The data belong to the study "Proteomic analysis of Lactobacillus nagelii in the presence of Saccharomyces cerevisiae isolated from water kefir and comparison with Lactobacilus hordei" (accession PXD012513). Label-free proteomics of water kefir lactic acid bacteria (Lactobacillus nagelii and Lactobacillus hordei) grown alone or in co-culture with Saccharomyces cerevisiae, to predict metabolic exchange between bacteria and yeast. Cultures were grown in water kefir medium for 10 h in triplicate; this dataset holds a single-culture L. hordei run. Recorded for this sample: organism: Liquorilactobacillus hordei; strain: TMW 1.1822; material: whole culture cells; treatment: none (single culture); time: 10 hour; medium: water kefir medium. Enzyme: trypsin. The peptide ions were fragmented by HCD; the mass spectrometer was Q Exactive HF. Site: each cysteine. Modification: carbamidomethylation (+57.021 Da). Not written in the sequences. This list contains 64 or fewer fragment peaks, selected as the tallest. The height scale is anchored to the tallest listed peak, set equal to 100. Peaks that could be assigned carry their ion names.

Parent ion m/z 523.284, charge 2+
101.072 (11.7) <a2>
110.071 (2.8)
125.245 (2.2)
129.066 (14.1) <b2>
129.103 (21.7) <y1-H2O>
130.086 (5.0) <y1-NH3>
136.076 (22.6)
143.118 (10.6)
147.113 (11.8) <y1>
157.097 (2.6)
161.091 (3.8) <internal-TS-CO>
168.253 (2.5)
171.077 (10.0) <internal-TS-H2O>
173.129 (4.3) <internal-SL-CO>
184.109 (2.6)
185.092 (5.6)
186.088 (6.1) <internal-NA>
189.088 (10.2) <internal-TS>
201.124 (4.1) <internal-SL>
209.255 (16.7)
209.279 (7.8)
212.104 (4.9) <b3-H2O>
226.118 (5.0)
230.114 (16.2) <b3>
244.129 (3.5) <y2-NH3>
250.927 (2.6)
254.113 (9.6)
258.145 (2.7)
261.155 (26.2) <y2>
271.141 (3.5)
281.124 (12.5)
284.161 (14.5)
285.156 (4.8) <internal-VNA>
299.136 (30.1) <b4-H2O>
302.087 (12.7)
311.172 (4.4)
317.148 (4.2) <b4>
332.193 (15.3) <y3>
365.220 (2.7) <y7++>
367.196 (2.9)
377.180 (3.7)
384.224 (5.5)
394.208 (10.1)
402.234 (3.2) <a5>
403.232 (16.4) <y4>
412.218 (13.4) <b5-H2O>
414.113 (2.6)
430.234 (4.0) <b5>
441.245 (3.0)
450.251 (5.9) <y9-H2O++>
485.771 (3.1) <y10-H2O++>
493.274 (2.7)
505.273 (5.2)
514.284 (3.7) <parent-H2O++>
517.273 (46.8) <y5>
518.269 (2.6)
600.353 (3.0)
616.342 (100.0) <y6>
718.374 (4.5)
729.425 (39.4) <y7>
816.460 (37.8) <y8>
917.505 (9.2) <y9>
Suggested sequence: GATSLVNAANK [0.99]
PTMs: none; Formula: C43H76N14O16; Theoretical neutral mass: 1044.5564 Da; Intensity explained: 72%; Bond coverage: 9 of 10; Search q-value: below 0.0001; Precursor neutral mass: 1044.553 Da; Residues whose order the peaks leave open: G1-A2